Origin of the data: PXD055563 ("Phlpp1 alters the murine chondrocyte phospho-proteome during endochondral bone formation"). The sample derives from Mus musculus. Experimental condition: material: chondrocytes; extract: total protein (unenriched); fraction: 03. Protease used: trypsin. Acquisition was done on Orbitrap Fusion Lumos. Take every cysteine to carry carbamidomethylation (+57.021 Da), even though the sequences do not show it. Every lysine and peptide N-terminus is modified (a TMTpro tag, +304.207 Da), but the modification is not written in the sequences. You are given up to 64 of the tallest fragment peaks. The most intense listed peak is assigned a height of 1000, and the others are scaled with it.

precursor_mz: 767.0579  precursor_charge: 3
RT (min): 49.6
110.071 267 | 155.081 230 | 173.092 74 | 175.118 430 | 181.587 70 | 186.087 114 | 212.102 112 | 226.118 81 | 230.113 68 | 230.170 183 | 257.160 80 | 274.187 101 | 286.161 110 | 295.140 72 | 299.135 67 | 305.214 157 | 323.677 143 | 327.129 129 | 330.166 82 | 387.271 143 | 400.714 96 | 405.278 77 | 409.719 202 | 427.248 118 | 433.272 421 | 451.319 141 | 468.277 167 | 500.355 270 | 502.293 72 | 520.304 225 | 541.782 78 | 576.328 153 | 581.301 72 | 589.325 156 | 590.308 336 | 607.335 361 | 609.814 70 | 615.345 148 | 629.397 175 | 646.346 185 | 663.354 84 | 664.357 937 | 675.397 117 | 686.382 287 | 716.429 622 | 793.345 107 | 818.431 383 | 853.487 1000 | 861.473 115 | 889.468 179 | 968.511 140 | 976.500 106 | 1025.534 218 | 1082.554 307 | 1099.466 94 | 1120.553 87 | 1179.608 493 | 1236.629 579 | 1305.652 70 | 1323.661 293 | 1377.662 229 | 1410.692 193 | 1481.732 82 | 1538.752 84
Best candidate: QSSGPGASSGPGGDHSELIVR
Est. probability: 99%
PTMs: only the fixed ones
Elemental formula: C89[13C]7H156N28[15N]2O35
Intensity explained: 80%
Bond coverage: 20 of 20
Measured neutral mass: 2298.152 Da
Stretches of unproven order: none
Ion assignments: 110.071 is Imm-H, 155.081 is internal-GP, 175.118 is y1, 212.102 is internal-GPG, 226.118 is internal-PGA, 257.160 is y2-NH3, 274.187 is y2, 299.135 is internal-SGPG, 305.214 is tag ion, 327.129 is internal-PGGD, 330.166 is internal-SEL, 387.271 is y3, 405.278 is a1, 427.248 is y7^2+, 433.272 is b1, 500.355 is y4, 502.293 is b2-H2O, 520.304 is b2, 541.782 is y10^2+, 581.301 is y11-H2O^2+, 589.325 is b3-H2O, 590.308 is y11^2+, 607.335 is b3, 609.814 is y12-H2O^2+, 629.397 is y5, 646.346 is b4-H2O, 664.357 is b4, 716.429 is y6, 818.431 is b6, 853.487 is y7, 861.473 is a7, 889.468 is b7, 968.511 is y8, 976.500 is b8, 1025.534 is y9, 1082.554 is y10, 1120.553 is b10, 1179.608 is y11, 1236.629 is y12, 1305.652 is y13-H2O, 1323.661 is y13, 1410.692 is y14, 1481.732 is y15, 1538.752 is y16